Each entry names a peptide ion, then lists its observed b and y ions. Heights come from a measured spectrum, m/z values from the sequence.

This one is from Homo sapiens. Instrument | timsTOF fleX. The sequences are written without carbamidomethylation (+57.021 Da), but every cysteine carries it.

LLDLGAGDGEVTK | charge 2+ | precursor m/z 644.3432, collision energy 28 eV
227.175 52.25 b2
342.202 52.25 b3
455.286 12.22 b4
533.293 77.78 y5
583.345 23.33 b6
648.320 22.22 y6
705.341 100.00 y7
776.378 71.09 y8
833.400 98.88 y9
941.457 50.00 b10
946.484 39.99 y10
1061.511 91.11 y11
1174.595 78.91 y12

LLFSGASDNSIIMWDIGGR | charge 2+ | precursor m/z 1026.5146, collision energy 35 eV
289.162 73.19 y3
402.246 40.23 y4
517.273 46.34 y5
589.334 87.79 b6
703.352 100.00 y6
834.393 50.00 y7
947.477 46.34 y8
1105.552 13.42 b11
1218.636 12.19 b12
1463.695 26.83 y13
1535.756 53.66 b14
1591.753 82.91 y15

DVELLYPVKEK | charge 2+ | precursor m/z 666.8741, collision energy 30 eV
276.155 39.28 y2
344.145 88.57 b3
404.250 25.00 y3
457.229 56.45 b4
503.319 31.42 y4
570.313 42.85 b5
600.372 87.16 y5
733.377 66.41 b6
763.435 100.00 y6
830.429 32.86 b7
876.519 58.59 y7
989.603 57.13 y8
1118.646 53.56 y9
1186.635 27.15 b10
1217.714 20.72 y10

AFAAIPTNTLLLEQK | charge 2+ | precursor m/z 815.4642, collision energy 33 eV
219.113 52.29 b2
275.171 15.47 y2
290.150 36.84 b3
361.187 87.50 b4
404.214 20.73 y3
474.271 100.00 b5
517.298 6.91 y4
571.324 16.77 b6
630.382 20.07 y5
743.466 20.40 y6
844.514 18.09 y7
887.462 11.51 b9
958.557 24.01 y8
1000.546 12.17 b10
1059.604 3.95 y9
1156.657 54.59 y10
1269.741 9.87 y11
1355.757 23.35 b13
1411.816 13.16 y13

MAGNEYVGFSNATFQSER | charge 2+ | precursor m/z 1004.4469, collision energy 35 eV
374.149 50.59 b4
391.194 36.79 y3
503.192 62.06 b5
519.252 100.00 y4
666.255 69.53 b6
666.321 40.80 y5
765.324 53.47 b7
767.368 12.07 y6
822.345 78.76 b8
838.405 27.59 y7
952.448 38.50 y8
969.413 63.23 b9
1039.480 38.50 y9
1170.488 38.50 b11
1186.549 15.52 y10
1241.526 14.37 b12
1243.570 51.17 y11
1342.639 50.59 y12
1489.642 19.54 b14
1505.702 12.07 y13
1634.745 13.22 y14

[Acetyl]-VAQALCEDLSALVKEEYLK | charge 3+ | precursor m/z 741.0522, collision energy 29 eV
341.182 100.00 b3
412.219 45.68 b4
511.300 46.46 y8++
552.303 33.86 y4
905.469 57.47 y15++
1005.017 37.79 y17++

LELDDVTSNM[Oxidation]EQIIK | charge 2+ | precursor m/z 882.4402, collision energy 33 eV
373.281 100.00 y3
501.340 23.47 y4
586.272 72.46 b5
685.340 64.31 b6
786.388 93.90 b7
873.420 50.00 b8
891.460 48.97 y7
978.492 25.51 y8
1079.540 50.00 y9
1134.498 57.13 b10
1408.662 68.36 y12

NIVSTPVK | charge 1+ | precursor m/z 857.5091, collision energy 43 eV
246.181 51.07 y2
327.203 94.68 b3
343.234 93.60 y3
414.235 57.47 b4
444.282 72.36 y4
515.282 37.23 b5
531.314 100.00 y5
630.382 36.18 y6
711.404 23.40 b7
743.466 53.17 y7

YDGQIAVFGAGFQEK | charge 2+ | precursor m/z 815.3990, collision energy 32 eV
551.282 54.15 y4
577.262 52.78 b5
608.304 100.00 y5
648.299 94.43 b6
679.341 91.65 y6
736.362 100.00 y7
747.367 84.72 b7
883.431 77.78 y8
894.436 34.72 b8
982.499 75.00 y9
1053.536 12.50 y10
1079.516 33.33 b11
1351.700 61.13 y13

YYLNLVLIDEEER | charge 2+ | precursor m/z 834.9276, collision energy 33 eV
440.218 35.55 b3
554.261 100.00 b4
562.247 49.63 y4
667.345 27.42 b5
677.274 51.86 y5
766.413 22.96 b6
790.358 68.90 y6
879.497 51.12 b7
903.442 50.39 y7
992.582 37.04 b8
1229.637 7.41 y10
1494.736 45.92 b12

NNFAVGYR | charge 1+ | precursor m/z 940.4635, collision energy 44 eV
376.162 88.67 b3
546.267 43.41 b5
565.309 92.43 y5
712.378 67.92 y6
826.421 100.00 y7